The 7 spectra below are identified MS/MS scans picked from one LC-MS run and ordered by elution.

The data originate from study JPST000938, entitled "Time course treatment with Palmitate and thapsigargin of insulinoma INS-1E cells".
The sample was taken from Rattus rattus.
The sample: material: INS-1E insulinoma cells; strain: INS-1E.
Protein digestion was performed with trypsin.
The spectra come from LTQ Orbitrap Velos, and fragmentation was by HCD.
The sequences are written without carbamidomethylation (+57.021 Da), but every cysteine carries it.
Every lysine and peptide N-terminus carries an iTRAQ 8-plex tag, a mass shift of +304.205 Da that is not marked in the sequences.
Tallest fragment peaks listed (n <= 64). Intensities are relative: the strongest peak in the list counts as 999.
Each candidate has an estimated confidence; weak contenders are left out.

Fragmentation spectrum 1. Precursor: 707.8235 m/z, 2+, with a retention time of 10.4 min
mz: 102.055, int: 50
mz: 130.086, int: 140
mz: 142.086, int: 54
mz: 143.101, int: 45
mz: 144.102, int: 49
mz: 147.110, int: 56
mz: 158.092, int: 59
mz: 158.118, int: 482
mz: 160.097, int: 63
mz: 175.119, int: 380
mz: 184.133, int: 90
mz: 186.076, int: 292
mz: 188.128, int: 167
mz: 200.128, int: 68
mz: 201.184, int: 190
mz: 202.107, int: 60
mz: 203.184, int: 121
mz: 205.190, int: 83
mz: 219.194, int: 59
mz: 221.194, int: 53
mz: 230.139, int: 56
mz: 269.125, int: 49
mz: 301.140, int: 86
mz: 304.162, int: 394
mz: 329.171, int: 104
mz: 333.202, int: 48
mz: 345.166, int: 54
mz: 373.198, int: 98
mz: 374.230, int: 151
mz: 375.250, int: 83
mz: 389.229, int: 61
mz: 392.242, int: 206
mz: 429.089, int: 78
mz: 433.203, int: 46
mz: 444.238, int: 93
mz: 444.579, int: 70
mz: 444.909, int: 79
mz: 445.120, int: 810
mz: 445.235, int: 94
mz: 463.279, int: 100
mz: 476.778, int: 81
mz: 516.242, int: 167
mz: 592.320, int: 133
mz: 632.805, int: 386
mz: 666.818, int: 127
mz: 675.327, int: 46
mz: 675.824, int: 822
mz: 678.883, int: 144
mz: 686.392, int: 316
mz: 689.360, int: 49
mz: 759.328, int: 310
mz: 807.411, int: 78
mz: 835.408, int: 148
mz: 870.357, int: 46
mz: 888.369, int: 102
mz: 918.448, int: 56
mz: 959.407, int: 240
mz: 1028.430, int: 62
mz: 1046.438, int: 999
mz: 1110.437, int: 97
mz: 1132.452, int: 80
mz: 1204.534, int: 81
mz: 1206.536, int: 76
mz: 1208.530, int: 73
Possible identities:
- SAEGGEM[+15.9949]EER 90%
Peak identities: 102.055 -> imm E; 158.092 -> y1-NH3; 175.119 -> y1; 304.162 -> y2; 392.242 -> b1; 433.203 -> y3; 463.279 -> b2; 516.242 -> y4-CH4SO; 592.320 -> b3; 675.824 -> prec-CH4SO++; 759.328 -> y7-CH4SO; 807.411 -> a6; 835.408 -> b6; 888.369 -> y8-CH4SO; 918.448 -> b7-CH4SO; 959.407 -> y9-CH4SO

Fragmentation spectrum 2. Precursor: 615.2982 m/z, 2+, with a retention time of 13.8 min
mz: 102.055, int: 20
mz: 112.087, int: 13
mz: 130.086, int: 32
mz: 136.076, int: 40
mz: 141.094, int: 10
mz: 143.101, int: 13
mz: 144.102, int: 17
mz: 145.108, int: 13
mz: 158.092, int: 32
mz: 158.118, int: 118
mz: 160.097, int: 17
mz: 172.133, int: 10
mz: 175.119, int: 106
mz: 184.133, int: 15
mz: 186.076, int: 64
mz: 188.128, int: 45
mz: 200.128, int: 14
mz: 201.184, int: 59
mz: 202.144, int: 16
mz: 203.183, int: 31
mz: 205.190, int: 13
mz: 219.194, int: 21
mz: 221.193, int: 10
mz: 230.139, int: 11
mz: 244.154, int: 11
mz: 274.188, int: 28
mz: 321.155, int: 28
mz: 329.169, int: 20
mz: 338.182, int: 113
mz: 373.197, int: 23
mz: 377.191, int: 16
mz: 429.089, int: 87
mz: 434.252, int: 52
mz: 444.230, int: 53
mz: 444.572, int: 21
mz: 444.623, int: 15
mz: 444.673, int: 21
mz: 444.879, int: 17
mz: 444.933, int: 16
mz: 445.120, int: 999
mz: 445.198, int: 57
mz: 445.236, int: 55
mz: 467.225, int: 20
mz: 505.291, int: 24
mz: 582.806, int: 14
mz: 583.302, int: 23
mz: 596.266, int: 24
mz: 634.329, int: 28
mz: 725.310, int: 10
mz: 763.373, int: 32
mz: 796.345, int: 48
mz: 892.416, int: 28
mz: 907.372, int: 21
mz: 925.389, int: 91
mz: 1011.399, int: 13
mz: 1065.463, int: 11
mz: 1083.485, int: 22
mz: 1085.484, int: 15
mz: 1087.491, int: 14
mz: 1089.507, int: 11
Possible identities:
- EAEEEYR 99%
Peak identities: 102.055 -> imm E; 112.087 -> imm R-NH3; 136.076 -> imm Y; 158.092 -> y1-NH3; 175.119 -> y1; 321.155 -> y2-NH3; 338.182 -> y2; 434.252 -> b1; 467.225 -> y3; 505.291 -> b2; 596.266 -> y4; 634.329 -> b3; 725.310 -> y5; 763.373 -> b4; 796.345 -> y6; 892.416 -> b5

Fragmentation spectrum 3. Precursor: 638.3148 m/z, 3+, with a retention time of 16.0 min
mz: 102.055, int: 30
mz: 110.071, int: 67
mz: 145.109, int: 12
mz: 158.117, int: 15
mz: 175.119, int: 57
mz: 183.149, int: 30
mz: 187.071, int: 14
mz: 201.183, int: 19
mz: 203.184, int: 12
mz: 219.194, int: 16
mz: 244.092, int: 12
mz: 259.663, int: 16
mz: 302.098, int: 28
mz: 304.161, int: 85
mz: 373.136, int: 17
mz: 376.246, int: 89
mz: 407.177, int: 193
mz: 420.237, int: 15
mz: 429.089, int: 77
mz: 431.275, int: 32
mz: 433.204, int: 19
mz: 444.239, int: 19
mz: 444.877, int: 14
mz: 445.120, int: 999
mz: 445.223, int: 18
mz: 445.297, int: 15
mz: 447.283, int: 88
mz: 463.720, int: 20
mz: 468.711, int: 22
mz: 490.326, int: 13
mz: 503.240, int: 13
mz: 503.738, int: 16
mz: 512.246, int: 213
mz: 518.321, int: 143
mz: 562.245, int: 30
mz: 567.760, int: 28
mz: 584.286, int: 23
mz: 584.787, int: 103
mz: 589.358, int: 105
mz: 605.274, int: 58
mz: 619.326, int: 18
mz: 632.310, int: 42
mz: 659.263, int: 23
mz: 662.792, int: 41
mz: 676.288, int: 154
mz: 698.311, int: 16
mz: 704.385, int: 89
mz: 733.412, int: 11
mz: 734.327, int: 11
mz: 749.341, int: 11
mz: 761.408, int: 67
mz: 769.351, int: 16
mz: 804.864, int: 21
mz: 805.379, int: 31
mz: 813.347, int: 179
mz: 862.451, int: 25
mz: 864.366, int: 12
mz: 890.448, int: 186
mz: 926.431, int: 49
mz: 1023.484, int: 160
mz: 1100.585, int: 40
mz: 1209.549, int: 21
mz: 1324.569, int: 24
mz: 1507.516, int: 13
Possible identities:
- AAAADGEPLHNEEER 99%
Peak identities: 102.055 -> imm E; 110.071 -> imm H; 175.119 -> y1; 187.071 -> int AD; 244.092 -> int NE; 302.098 -> int DGE; 304.161 -> y2; 373.136 -> int NEE; 376.246 -> b1; 407.177 -> y6++; 433.204 -> y3; 447.283 -> b2; 463.720 -> y7++; 490.326 -> a3; 503.240 -> y8-H2O++; 503.738 -> y8-NH3++; 512.246 -> y8++; 518.321 -> b3; 562.245 -> y4; 567.760 -> y9-H2O++; 589.358 -> b4; 605.274 -> y10++; 619.326 -> b10++; 632.310 -> prec-H2O+++; 659.263 -> y5-NH3; 662.792 -> y11++; 676.288 -> y5; 698.311 -> y12++; 704.385 -> b5; 733.412 -> a6; 761.408 -> b6; 769.351 -> y14++; 813.347 -> y6; 862.451 -> a7; 890.448 -> b7; 926.431 -> y7; 1023.484 -> y8; 1100.585 -> b9; 1209.549 -> y10; 1324.569 -> y11

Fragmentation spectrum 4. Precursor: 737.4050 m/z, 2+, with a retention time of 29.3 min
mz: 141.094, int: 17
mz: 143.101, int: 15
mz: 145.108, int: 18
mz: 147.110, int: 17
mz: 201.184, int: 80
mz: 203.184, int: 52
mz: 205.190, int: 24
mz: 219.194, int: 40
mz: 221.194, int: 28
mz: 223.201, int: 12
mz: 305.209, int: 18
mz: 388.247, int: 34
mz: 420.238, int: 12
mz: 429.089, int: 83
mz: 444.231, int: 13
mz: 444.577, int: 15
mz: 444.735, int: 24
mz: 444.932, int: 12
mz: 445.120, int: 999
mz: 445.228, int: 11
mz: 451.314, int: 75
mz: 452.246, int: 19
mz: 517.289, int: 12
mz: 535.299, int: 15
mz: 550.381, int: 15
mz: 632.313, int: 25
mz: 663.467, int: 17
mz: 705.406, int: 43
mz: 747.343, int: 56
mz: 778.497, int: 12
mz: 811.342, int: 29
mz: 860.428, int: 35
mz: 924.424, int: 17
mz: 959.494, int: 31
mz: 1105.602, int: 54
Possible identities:
- M[+15.9949]EDDLVK 90%
Peak identities: 305.209 -> intact tag; 451.314 -> y1; 452.246 -> b1; 517.289 -> b2-CH4SO; 550.381 -> y2; 632.313 -> b3-CH4SO; 663.467 -> y3; 705.406 -> prec-CH4SO++; 747.343 -> b4-CH4SO; 778.497 -> y4; 811.342 -> b4; 860.428 -> b5-CH4SO; 924.424 -> b5; 959.494 -> b6-CH4SO

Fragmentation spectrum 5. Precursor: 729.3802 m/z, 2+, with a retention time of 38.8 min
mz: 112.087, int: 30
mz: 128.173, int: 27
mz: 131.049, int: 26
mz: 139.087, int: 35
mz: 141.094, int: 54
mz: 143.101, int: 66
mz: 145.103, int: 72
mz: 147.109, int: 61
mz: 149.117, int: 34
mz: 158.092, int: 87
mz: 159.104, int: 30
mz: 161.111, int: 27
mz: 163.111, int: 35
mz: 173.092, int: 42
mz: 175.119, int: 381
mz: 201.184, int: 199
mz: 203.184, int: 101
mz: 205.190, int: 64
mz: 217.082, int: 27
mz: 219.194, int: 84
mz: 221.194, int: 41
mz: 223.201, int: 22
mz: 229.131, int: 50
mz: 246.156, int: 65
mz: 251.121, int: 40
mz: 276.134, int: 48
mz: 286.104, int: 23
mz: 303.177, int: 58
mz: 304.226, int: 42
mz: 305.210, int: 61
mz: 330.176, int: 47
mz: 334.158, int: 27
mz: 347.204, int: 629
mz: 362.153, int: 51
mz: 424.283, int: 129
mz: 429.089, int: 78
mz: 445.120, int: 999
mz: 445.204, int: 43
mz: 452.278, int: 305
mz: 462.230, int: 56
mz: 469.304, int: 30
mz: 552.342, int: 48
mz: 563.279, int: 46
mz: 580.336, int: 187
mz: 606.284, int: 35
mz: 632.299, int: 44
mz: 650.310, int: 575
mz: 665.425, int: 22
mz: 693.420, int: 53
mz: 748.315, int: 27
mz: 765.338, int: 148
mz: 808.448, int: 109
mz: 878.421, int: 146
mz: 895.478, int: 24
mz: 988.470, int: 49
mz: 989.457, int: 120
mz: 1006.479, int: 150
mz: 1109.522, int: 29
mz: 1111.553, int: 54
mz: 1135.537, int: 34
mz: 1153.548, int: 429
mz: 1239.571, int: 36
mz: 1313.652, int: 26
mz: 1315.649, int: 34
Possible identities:
- FQLDSTDTAR 99%
Peak identities: 112.087 -> imm R-NH3; 158.092 -> y1-NH3; 173.092 -> int TA; 175.119 -> y1; 217.082 -> int TD; 229.131 -> y2-NH3; 246.156 -> y2; 305.210 -> intact tag; 330.176 -> y3-NH3; 347.204 -> y3; 424.283 -> a1; 445.204 -> y4-NH3; 452.278 -> b1; 462.230 -> y4; 552.342 -> a2; 563.279 -> y5; 580.336 -> b2; 632.299 -> y6-H2O; 650.310 -> y6; 665.425 -> a3; 693.420 -> b3; 748.315 -> y7-NH3; 765.338 -> y7; 808.448 -> b4; 878.421 -> y8; 895.478 -> b5; 988.470 -> y9-H2O; 989.457 -> y9-NH3; 1006.479 -> y9; 1111.553 -> b7

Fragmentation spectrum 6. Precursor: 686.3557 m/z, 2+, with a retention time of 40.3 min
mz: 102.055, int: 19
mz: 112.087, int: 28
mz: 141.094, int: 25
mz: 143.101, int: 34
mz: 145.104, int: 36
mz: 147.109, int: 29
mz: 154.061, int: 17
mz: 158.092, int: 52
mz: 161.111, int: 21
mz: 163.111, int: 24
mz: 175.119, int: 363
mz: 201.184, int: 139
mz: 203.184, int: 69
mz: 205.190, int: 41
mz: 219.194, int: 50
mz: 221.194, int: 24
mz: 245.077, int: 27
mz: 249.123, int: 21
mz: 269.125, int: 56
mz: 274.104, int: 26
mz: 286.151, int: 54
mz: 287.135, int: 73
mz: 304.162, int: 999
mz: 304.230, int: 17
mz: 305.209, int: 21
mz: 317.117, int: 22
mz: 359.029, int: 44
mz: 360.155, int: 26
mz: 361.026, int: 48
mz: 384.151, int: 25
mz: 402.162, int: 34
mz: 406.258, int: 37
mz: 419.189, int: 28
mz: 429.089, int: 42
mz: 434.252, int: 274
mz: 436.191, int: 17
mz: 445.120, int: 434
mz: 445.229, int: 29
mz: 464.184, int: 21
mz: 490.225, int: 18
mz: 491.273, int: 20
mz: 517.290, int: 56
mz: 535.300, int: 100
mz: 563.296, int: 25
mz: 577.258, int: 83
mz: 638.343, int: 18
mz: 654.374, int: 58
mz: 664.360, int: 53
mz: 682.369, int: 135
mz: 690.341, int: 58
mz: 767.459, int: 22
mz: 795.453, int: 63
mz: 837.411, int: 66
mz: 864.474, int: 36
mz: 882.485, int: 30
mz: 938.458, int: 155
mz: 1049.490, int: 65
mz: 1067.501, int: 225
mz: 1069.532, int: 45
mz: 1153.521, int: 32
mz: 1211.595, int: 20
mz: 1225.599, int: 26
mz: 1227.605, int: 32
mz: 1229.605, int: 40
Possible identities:
- ETFLSADER 99%
Peak identities: 102.055 -> imm E; 112.087 -> imm R-NH3; 158.092 -> y1-NH3; 175.119 -> y1; 245.077 -> int DE; 249.123 -> int TF; 274.104 -> int SAD; 286.151 -> y2-H2O; 287.135 -> y2-NH3; 304.162 -> y2; 305.209 -> intact tag; 402.162 -> y3-NH3; 406.258 -> a1; 419.189 -> y3; 434.252 -> b1; 490.225 -> y4; 517.290 -> b2-H2O; 535.300 -> b2; 577.258 -> y5; 654.374 -> a3; 664.360 -> b3-H2O; 682.369 -> b3; 690.341 -> y6; 767.459 -> a4; 795.453 -> b4; 837.411 -> y7; 864.474 -> b5-H2O; 882.485 -> b5; 938.458 -> y8

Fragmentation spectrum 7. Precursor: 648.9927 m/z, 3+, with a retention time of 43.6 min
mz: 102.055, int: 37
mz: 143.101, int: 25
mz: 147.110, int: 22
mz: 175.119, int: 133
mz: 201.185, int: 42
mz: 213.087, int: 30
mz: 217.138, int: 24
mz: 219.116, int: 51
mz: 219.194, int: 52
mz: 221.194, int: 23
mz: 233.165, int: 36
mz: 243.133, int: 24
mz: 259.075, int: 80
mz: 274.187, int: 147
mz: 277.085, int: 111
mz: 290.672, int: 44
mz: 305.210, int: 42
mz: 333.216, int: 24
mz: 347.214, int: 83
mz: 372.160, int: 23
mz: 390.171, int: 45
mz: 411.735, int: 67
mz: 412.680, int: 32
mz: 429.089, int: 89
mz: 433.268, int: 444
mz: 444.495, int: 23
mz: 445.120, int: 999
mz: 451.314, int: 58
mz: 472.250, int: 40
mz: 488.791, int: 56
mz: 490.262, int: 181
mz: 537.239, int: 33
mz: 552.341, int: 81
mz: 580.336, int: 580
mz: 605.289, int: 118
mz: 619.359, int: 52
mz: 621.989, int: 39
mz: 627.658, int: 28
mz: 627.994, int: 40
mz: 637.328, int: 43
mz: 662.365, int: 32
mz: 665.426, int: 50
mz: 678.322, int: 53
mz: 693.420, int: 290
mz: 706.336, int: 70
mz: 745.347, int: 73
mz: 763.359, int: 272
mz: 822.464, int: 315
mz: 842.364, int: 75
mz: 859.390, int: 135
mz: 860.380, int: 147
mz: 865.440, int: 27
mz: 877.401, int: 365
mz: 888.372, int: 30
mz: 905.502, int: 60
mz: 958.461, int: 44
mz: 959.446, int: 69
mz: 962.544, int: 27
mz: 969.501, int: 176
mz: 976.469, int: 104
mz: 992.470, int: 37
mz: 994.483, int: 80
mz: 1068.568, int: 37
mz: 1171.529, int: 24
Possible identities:
- QFIEM[+15.9949]VNGTDSEVR 99%
Peak identities: 102.055 -> imm E; 175.119 -> y1; 243.133 -> int IE; 259.075 -> int EM[+15.9949]-H2O; 274.187 -> y2; 277.085 -> int EM[+15.9949]; 305.210 -> intact tag; 372.160 -> int IEM[+15.9949]-H2O; 390.171 -> int IEM[+15.9949]; 433.268 -> b1; 472.250 -> y4-H2O; 490.262 -> y4; 537.239 -> int FIEM[+15.9949]; 552.341 -> a2; 580.336 -> b2; 605.289 -> y5; 627.658 -> prec-CH4SO+++; 627.994 -> prec-CH4SO+++ isotope; 665.426 -> a3; 693.420 -> b3; 706.336 -> y6; 745.347 -> y7-H2O; 763.359 -> y7; 822.464 -> b4; 859.390 -> y8-H2O; 860.380 -> y8-NH3; 877.401 -> y8; 905.502 -> b5-CH4SO; 958.461 -> y9-H2O; 959.446 -> y9-NH3; 969.501 -> b5; 976.469 -> y9; 1068.568 -> b6